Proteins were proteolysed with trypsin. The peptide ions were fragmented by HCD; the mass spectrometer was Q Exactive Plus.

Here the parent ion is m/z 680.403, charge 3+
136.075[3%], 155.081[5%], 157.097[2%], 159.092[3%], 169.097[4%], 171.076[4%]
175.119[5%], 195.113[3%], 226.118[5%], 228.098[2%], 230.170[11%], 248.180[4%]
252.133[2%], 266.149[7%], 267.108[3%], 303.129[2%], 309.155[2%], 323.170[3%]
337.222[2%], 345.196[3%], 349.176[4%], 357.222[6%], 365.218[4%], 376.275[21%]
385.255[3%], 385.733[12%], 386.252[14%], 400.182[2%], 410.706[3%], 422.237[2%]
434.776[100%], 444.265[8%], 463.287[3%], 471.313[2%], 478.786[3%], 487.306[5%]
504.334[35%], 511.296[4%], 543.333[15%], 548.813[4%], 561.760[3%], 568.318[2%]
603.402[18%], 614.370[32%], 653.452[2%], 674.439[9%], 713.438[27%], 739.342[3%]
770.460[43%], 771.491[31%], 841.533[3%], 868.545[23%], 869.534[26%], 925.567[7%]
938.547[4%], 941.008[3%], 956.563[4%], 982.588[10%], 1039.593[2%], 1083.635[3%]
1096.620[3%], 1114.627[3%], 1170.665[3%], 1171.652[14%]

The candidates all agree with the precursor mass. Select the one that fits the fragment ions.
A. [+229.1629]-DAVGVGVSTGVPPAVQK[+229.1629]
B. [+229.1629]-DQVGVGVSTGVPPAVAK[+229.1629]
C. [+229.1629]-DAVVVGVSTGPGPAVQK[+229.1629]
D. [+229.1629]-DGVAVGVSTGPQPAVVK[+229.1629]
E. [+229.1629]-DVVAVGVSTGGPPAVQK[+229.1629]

The peptide is [+229.1629]-DVVAVGVSTGGPPAVQK[+229.1629] (E). The b and y ion matches total 10 for A, 2 for B, 18 for C, 2 for D and 23 for E.

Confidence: 0.99
Labelled peaks:
155.081,internal GP
157.097,internal VG
169.097,internal PA
195.113,internal PP
230.170,cleaved tag
252.133,internal GPP
266.149,internal PPA
303.129,internal STGG
309.155,internal GGPP
323.170,internal GPPA
345.196,b1+
365.218,internal PPAV
376.275,y1+
386.252,y5++
434.776,y6++
444.265,b2+
463.287,y7++
487.306,y2-NH3+
504.334,y2+
543.333,b3+
603.402,y3+
614.370,b4+
674.439,y4+
713.438,b5+
770.460,b6+
771.491,y5+
841.533,a7+
868.545,y6+
869.534,b7+
925.567,y7+
938.547,b8-H2O+
956.563,b8+
982.588,y8+
1039.593,b9-H2O+
1083.635,y9+
1096.620,b10-H2O+
1114.627,b10+
1170.665,y10+
1171.652,b11+